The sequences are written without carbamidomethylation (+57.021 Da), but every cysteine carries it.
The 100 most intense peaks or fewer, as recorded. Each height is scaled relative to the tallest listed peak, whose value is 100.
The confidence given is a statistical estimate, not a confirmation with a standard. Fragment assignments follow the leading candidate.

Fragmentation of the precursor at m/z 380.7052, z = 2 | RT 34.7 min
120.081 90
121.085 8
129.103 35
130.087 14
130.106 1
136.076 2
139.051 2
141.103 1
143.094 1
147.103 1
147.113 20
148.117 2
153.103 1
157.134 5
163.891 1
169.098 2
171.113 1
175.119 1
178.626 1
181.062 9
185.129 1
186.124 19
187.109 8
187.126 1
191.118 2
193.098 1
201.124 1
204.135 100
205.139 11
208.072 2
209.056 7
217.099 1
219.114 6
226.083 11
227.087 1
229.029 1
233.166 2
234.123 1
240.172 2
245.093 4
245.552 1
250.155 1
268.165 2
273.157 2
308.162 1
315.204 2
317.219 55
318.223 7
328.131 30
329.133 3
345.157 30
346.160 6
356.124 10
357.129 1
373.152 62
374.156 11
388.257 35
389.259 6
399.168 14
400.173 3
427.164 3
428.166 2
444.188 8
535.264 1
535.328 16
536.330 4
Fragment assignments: immonium F (120.081); immonium F iso1 (121.085); y1-H2O (129.103); y1-NH3 (130.087); y1-H2O iso1 (130.106); y1 (147.113); y1 iso1 (148.117); internal AL-CO (157.134); internal LG (171.113); internal AL (185.129); y2-H2O (186.124); y2-NH3 (187.109); y2-H2O iso1 (187.126); internal FA-CO (191.118); y2 (204.135); y2 iso1 (205.139); b2-H2O (208.072); b2-NH3 (209.056); internal FA (219.114); b2 (226.083); b2 iso1 (227.087); y5++ (268.165); y3 (317.219); y3 iso1 (318.223); a3 (345.157); a3 iso1 (346.160); b3-NH3 (356.124); b3-NH3 iso1 (357.129); b3 (373.152); b3 iso1 (374.156); y4 (388.257); y4 iso1 (389.259); b4-NH3 (427.164); b4-NH3 iso1 (428.166); b4 (444.188); y5 (535.328); y5 iso1 (536.330)
Suggested sequence: [Gln->pyro-Glu]-QNFALGK (confidence 99%)
Modifications: cyclisation to pyroglutamate on the N-terminus; Backbone bonds with an ion: 5 of 6; From protein: DCC-interacting protein 13-beta (APPL2, Q8NEU8); Taxon: Homo sapiens; Order not shown by the fragments: Q1-N2

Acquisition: The sample analysed here came from Homo sapiens. Protein cleavage by trypsin. Precursors were fragmented using HCD.